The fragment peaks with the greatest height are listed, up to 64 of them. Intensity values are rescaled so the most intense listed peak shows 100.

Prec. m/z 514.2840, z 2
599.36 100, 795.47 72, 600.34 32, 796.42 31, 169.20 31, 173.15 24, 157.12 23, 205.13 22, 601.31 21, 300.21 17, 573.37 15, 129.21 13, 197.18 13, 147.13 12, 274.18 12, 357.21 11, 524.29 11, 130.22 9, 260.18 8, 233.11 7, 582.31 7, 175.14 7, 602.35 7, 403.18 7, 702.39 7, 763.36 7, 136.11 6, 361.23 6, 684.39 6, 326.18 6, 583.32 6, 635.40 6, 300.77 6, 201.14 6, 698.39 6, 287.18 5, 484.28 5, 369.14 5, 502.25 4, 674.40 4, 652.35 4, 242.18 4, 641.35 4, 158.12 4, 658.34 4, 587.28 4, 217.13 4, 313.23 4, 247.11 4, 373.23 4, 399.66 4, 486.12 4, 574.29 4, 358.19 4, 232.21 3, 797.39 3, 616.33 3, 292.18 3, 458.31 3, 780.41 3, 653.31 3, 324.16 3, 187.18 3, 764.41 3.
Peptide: TMPVPVEVR
How sure: 0.99
Other possibilities: -
PTMs: none; Bonds covered: 7 of 8; Taxon: Trichodesmium erythraeum; Neutral mass: 1026.553 Da
What each peak is:
- 599.36: y5
- 795.47: y7
- 600.34: y5+i
- 796.42: y7+i
- 157.12: y1-H2O
- 205.13: a2
- 300.21: y5(2+)
- 274.18: y2
- 233.11: b2
- 582.31: y5-NH3
- 175.14: y1
- 403.18: y3
- 698.39: y6
- 484.28: y4-H2O
- 502.25: y4

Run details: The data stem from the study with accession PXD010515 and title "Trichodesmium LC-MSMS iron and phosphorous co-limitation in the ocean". The sample was prepared from Trichodesmium erythraeum IMS101. Sample details: strain: IMS101. Digestion: trypsin. Instrument for these spectra: Orbitrap Fusion. Fragment masses are of low resolution, good to about 0.5 m/z.